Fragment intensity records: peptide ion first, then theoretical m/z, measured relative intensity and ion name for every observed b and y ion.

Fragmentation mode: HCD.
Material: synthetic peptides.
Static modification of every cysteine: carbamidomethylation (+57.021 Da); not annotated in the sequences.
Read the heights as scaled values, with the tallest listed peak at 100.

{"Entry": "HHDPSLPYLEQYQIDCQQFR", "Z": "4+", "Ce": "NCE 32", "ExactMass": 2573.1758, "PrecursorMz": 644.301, "peakList": [[175.119, 18, "y1"], [262.129, 2, "b7+++"], [275.125, 31, "b2"], [287.622, 7, "b5++"], [322.187, 17, "y2"], [344.164, 5, "b6++"], [369.671, 2, "y5++"], [390.152, 33, "b3"], [392.690, 19, "b7++"], [450.246, 20, "y3"], [474.222, 16, "b8++"], [530.764, 16, "b9++"], [574.237, 34, "b5"], [578.305, 21, "y4"], [595.285, 14, "b10++"], [659.315, 27, "b11++"], [687.321, 92, "b6"], [738.335, 51, "y5"], [740.846, 5, "b12++"], [853.362, 100, "y6"], [944.438, 6, "y14++"], [947.437, 23, "b8"], [966.446, 64, "y7"], [1060.521, 9, "b9"], [1094.505, 17, "y8"], [1189.564, 6, "b10"], [1257.568, 8, "y9"]]}

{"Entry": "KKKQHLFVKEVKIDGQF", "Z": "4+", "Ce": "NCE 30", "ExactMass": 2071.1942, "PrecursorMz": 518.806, "peakList": [[129.102, 42, "b2++"], [166.086, 100, "y1"], [257.197, 4, "b2"], [325.708, 9, "b5++"], [382.250, 22, "b6++"], [422.928, 6, "b10+++"], [455.785, 15, "b7++"], [455.950, 7, "b11+++"], [505.319, 27, "b8++"], [536.343, 8, "b13+++"], [569.366, 15, "b9++"], [574.686, 13, "b14+++"], [593.693, 30, "b15+++"], [606.009, 2, "y15+++"], [633.888, 6, "b10++"], [636.379, 24, "b16+++"], [648.707, 1, "y16+++"], [650.410, 4, "b5"], [683.422, 9, "b11++"], [707.372, 2, "y6"], [747.469, 3, "b12++"], [763.494, 2, "b6"], [804.011, 4, "b13++"], [861.525, 2, "b14++"], [890.036, 5, "b15++"], [1009.631, 3, "b8"]]}

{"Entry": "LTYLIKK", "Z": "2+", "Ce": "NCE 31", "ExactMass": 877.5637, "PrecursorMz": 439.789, "peakList": [[147.113, 50, "y1"], [215.139, 38, "b2"], [275.208, 37, "y2"], [332.723, 9, "y5++"], [378.202, 27, "b3"], [383.247, 12, "y6++"], [388.292, 30, "y3"], [491.286, 8, "b4"], [501.376, 31, "y4"], [664.439, 100, "y5"], [765.487, 69, "y6"]]}

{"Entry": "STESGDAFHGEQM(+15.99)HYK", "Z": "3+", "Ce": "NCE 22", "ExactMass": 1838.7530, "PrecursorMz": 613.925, "peakList": [[189.087, 22, "b2"], [318.130, 3, "b3"], [405.162, 3, "b4"], [596.764, 1, "y9++"], [632.282, 2, "y10++"], [689.796, 3, "y11++"], [718.307, 20, "y12++"], [761.823, 55, "y13++"], [826.344, 100, "y14++"], [876.868, 3, "y15++"], [908.393, 1, "y7"]]}

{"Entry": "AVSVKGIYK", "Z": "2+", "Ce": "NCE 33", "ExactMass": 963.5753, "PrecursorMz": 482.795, "peakList": [[147.113, 22, "y1"], [171.113, 33, "b2"], [258.145, 12, "b3"], [304.692, 3, "y5++"], [310.176, 19, "y2"], [357.213, 1, "b4"], [397.742, 36, "y7++"], [423.260, 3, "y3"], [447.276, 18, "y8++"], [480.282, 38, "y4"], [485.308, 25, "b5"], [542.330, 6, "b6"], [608.377, 41, "y5"], [655.414, 8, "b7"], [707.445, 16, "y6"], [794.477, 100, "y7"], [818.477, 2, "b8"], [893.545, 3, "y8"]]}

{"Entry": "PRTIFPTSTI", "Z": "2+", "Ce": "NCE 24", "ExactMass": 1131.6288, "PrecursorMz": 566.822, "peakList": [[132.102, 40, "y1"], [233.150, 49, "y2"], [254.161, 3, "b2"], [308.184, 2, "b5++"], [320.182, 14, "y3"], [356.711, 8, "b6++"], [407.235, 18, "b7++"], [450.751, 11, "b8++"], [468.293, 15, "b4"], [501.274, 31, "b9++"], [518.282, 62, "y5"], [615.361, 100, "b5"], [665.350, 12, "y6"], [712.414, 4, "b6"], [813.462, 48, "b7"], [900.494, 48, "b8"], [1001.541, 27, "b9"]]}

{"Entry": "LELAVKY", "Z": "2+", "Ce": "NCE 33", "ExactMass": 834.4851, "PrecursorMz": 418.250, "peakList": [[182.081, 23, "y1"], [243.134, 50, "b2"], [310.176, 100, "y2"], [356.218, 6, "b3"], [409.245, 15, "y3"], [427.255, 4, "b4"], [480.282, 13, "y4"], [593.366, 23, "y5"], [722.408, 20, "y6"]]}